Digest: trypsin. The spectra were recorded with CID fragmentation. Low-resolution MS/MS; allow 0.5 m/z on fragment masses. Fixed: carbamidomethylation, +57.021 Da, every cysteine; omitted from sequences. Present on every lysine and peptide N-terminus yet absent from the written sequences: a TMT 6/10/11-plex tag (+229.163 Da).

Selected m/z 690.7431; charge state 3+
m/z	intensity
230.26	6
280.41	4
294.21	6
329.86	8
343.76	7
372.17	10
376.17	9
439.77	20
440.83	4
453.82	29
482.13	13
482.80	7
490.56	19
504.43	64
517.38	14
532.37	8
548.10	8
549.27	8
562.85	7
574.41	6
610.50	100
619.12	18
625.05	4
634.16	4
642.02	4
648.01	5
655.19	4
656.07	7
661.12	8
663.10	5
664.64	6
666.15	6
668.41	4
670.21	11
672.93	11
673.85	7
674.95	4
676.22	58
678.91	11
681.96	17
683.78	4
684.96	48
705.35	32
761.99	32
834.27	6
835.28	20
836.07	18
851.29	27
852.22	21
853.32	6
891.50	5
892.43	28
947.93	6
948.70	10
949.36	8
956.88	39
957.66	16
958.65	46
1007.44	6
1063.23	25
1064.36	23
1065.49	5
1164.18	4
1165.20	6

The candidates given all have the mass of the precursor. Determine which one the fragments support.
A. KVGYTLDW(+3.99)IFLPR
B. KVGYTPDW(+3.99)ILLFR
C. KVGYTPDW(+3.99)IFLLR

The answer is C.

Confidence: 90%
Peak identities: [(294.21, "b1^2+"), (343.76, "b2^2+"), (372.17, "b3^2+"), (453.82, "b4^2+"), (504.43, "b5^2+"), (532.37, "y8^2+"), (610.50, "b7^2+"), (664.64, "y10^2+"), (668.41, "b2-H2O"), (684.96, "precursor-H2O^3+"), (705.35, "b8^2+"), (761.99, "b9^2+"), (835.28, "b10^2+"), (851.29, "y6"), (892.43, "b11^2+"), (948.70, "b12^2+"), (1007.44, "b5")]